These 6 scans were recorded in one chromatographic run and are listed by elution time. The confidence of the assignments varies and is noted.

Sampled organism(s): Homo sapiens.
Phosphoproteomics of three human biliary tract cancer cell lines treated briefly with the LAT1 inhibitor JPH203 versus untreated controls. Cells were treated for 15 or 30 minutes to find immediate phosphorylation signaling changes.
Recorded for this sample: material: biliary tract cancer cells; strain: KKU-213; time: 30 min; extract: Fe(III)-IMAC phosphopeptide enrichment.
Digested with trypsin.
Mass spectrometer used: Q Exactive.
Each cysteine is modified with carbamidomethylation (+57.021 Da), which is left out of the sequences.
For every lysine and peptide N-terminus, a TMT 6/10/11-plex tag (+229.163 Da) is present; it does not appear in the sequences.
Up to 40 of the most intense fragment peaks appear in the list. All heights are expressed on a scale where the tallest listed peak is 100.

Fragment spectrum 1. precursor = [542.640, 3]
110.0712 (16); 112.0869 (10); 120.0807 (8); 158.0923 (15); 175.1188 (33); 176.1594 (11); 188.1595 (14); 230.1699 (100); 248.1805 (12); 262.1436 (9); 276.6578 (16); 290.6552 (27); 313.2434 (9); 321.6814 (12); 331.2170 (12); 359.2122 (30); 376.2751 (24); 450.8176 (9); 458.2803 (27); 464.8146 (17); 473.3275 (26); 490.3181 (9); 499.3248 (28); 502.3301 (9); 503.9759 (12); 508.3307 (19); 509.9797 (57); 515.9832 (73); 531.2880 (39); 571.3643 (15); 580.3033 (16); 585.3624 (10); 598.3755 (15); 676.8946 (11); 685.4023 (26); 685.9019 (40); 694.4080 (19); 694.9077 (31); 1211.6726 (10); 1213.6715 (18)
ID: EVIKS[Phospho]PTASR (0.99)
Explained intensity: 45%
Fragment matches: {"immonium R-NH3": 112.09, "y1-NH3": 158.09, "y1": 175.12, "tag ion": 230.17, "a1": 331.22, "b1": 359.21, "b2": 458.28, "b4++": 464.81, "b5-H3PO4++": 499.32, "precursor-H3PO4+++": 509.98, "y5": 531.29, "b3": 571.36, "y9-H3PO4++": 585.36, "b7-H3PO4++": 598.38}

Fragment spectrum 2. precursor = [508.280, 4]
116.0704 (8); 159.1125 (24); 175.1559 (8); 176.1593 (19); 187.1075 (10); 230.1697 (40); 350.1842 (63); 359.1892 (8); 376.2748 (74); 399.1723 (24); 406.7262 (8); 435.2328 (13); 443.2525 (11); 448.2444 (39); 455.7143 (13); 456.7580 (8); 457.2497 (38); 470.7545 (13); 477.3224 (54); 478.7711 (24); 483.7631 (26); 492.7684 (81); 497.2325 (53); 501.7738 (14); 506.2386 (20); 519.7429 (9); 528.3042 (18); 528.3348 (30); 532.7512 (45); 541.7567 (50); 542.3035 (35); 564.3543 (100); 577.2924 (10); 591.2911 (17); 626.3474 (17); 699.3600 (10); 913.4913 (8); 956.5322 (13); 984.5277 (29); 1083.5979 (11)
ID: S[Phospho]REDLTAVVSVSTK (0.99)
Explained intensity: 74%; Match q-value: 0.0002
Fragment matches: {"VS-CO internal": 159.11, "VS internal": 187.11, "tag ion": 230.17, "b4-H3PO4++": 350.18, "y1": 376.27, "b4++": 399.17, "b5-H3PO4++": 406.73, "b5++": 455.71, "b6-H3PO4++": 457.25, "y2": 477.32, "b7-H3PO4++": 492.77, "b6-H2O++": 497.23, "b6++": 506.24, "b7-H2O++": 532.75, "b7++": 541.76, "b8-H3PO4++": 542.30, "y3": 564.35, "b8++": 591.29, "b4-H3PO4": 699.36, "b6-H3PO4": 913.49, "b7-H3PO4": 984.53, "b8-H3PO4": 1083.60}

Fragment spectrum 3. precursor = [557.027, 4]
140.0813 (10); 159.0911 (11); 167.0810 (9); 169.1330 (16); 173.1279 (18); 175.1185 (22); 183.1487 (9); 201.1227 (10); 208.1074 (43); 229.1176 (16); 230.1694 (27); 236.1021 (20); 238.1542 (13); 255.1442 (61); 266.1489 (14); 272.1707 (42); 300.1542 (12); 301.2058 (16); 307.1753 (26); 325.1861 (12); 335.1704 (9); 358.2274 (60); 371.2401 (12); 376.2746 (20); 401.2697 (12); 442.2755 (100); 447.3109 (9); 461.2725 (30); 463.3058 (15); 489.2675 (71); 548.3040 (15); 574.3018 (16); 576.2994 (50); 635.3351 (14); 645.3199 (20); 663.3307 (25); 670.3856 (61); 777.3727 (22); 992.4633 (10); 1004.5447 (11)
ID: AGMSSNQSISS[Phospho]PVLDAVPR (0.65); alternatively AGMSSNQSIS[Phospho]SPVLDAVPR (0.25)
The fragments leave the site open.
Fragment matches, taking the likeliest candidate: {"SI-CO internal": 173.13, "y1": 175.12, "SI internal": 201.12, "LD internal": 229.12, "tag ion": 230.17, "y2-NH3": 255.14, "y2": 272.17, "LDA internal": 300.15, "b1": 301.21, "b2": 358.23, "y3": 371.24, "y4": 442.28, "a3": 461.27, "b3": 489.27, "a4": 548.30, "b4": 576.30, "a5": 635.34, "b5-H2O": 645.32, "b5": 663.33, "y6": 670.39, "b6": 777.37, "b8": 992.46}

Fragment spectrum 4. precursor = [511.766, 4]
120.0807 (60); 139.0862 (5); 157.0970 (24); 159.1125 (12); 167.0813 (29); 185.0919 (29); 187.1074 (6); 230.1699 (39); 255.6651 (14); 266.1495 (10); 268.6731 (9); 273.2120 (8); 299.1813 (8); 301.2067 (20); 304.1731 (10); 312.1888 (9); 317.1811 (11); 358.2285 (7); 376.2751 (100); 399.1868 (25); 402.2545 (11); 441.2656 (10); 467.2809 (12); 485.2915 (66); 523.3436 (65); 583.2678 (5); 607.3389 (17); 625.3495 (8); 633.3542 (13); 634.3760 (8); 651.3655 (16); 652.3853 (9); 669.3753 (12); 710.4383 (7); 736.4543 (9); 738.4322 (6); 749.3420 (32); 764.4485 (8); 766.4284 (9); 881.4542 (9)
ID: ATT[Phospho]PSLPSVDNEFK (0.98)
Explained intensity: 75%; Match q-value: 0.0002
Fragment matches: {"immonium F": 120.08, "PS-CO internal": 157.10, "SV-CO internal": 159.11, "PS-H2O internal": 167.08, "PS internal": 185.09, "SV internal": 187.11, "tag ion": 230.17, "a1": 273.21, "b1": 301.21, "y1": 376.28, "PSVD internal": 399.19, "b2": 402.25, "b3-H3PO4": 485.29, "y2": 523.34, "b3": 583.27, "y3-H2O": 634.38, "y3": 652.39, "b5-H3PO4": 669.38, "b5-H2O": 749.34, "y4": 766.43, "y5": 881.45}

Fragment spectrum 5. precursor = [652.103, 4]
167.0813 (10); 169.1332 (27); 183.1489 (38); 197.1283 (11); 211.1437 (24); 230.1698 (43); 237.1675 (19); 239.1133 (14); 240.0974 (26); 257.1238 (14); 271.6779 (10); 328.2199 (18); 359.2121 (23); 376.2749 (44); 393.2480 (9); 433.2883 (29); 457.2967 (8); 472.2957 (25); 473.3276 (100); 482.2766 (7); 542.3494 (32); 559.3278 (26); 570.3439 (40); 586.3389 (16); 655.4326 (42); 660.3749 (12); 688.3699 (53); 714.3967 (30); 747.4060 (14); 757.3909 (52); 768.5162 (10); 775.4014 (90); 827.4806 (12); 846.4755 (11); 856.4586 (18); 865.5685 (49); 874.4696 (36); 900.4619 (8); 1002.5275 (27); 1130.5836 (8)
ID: ELSESVQQQSTPVPLIS[Phospho]PK (0.99)
Explained intensity: 84%; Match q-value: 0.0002
Fragment matches: {"PV-CO internal": 169.13, "PL-CO internal": 183.15, "PV internal": 197.13, "PL internal": 211.14, "tag ion": 230.17, "y2++": 237.17, "QQ internal": 257.12, "y3-H3PO4++": 271.68, "y4-H3PO4++": 328.22, "b1": 359.21, "y1": 376.27, "y6-H3PO4++": 433.29, "b2": 472.30, "y2": 473.33, "y6++": 482.28, "y3-H3PO4": 542.35, "b3": 559.33, "y4-H3PO4": 655.43, "a4": 660.37, "b4": 688.37, "a5": 747.41, "b5-H2O": 757.39, "y5-H3PO4": 768.52, "b5": 775.40, "a6": 846.48, "b6-H2O": 856.46, "y6-H3PO4": 865.57, "b6": 874.47, "b7": 1002.53, "b8": 1130.58}

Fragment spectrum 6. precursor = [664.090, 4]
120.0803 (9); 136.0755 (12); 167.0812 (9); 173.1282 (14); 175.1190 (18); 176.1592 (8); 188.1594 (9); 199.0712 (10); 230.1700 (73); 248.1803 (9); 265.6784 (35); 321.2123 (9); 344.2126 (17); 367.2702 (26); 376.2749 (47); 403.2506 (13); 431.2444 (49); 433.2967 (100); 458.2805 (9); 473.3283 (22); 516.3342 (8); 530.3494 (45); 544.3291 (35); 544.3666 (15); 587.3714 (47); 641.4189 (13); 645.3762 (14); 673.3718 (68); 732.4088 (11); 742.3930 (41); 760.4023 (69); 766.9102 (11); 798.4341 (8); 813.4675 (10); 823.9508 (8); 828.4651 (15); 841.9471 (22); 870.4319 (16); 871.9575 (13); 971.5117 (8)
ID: NSLESISSIDRELS[Phospho]PEGPGK (0.65); alternatively NSLESISS[Phospho]IDRELSPEGPGK (0.25); alternatively NSLESIS[Phospho]SIDRELSPEGPGK (0.10)
The fragments leave the site open.
Fragment matches, taking the likeliest candidate: {"tag ion": 230.17, "y3++": 265.68, "b1": 344.21, "y1": 376.27, "a2": 403.25, "b2": 431.24, "y2": 433.30, "a3": 516.33, "y3": 530.35, "b3": 544.33, "y4": 587.37, "a4": 645.38, "b4": 673.37, "a5": 732.41, "b5-H2O": 742.39, "b5": 760.40, "y13-H3PO4++": 798.43, "y6": 813.47, "y14-H3PO4++": 841.95, "b14-H3PO4++": 871.96}